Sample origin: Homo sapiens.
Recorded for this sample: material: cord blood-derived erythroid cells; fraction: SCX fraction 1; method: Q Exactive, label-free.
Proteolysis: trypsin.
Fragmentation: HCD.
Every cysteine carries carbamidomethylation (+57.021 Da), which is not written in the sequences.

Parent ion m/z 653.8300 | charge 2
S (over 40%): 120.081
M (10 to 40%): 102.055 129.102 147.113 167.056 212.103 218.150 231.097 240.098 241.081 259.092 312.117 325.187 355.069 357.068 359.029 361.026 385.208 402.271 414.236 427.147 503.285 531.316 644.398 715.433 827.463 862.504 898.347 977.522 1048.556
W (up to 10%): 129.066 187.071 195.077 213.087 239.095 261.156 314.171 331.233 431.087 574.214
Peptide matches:
1) EQ[Deamidated]ADFALEALAK	tentative, 50%
2) EQ[Deamidated]ADFAIEALAK	tentative, 50%
The sequence fits with Ile and with Leu.
Precursor neutral mass: 1305.645 Da
Peaks accounted for (first sequence):
120.081	imm F
715.433	y7
644.398	y6
427.147	b4-H2O
231.097	a2
241.081	b2-H2O
531.316	y5
259.092	b2
862.504	y8
312.117	b3-H2O
147.113	y1
218.150	y2
102.055	a1
129.102	y1-H2O
385.208	internal ALEA
402.271	y4
977.522	y9
314.171	internal ALE
187.071	internal AD
574.214	b5-H2O
331.233	y3